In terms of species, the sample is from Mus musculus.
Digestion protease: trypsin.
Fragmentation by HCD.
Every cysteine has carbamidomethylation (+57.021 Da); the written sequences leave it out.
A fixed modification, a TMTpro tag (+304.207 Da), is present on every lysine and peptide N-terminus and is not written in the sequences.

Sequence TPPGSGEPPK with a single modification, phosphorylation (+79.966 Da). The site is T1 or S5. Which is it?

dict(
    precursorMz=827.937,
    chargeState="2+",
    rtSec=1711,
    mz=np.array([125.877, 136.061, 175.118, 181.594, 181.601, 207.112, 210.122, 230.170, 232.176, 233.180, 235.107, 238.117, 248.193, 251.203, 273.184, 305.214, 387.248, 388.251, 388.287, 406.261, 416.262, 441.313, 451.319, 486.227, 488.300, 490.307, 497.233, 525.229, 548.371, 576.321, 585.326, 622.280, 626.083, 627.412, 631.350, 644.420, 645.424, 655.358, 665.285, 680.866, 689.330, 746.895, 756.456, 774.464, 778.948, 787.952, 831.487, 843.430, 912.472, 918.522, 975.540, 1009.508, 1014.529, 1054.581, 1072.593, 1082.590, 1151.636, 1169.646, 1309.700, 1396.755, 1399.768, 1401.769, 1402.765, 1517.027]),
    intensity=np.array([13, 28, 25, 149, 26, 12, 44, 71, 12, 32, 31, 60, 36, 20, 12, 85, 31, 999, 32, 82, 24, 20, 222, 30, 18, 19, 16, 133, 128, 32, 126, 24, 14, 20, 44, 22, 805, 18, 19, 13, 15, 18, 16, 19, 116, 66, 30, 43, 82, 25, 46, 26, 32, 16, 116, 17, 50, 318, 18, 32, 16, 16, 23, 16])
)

For y9++ at 585.326, y8 at 1072.593 and y9 at 1169.646, T1 gives a match and placement on S5 gives none. The modification is located at T1, i.e. T[Phospho]PPGSGEPPK.

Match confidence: 99%
Annotated peaks: 451.319: y1 | 548.371: y2 | 645.424: y3 | 774.464: y4 | 831.487: y5 | 918.522: y6 | 975.540: y7 | 1072.593: y8 | 1169.646: y9 | 585.326: y9++ | 486.227: b1 | 627.412: y3-H2O | 756.456: y4-H2O | 1054.581: y8-H2O | 1151.636: y9-H2O | 576.321: y9-H2O++ | 912.472: b7-H3PO4 | 778.948: precursor-H3PO4++ | 525.229: PPGSGE internal | 305.214: tag ion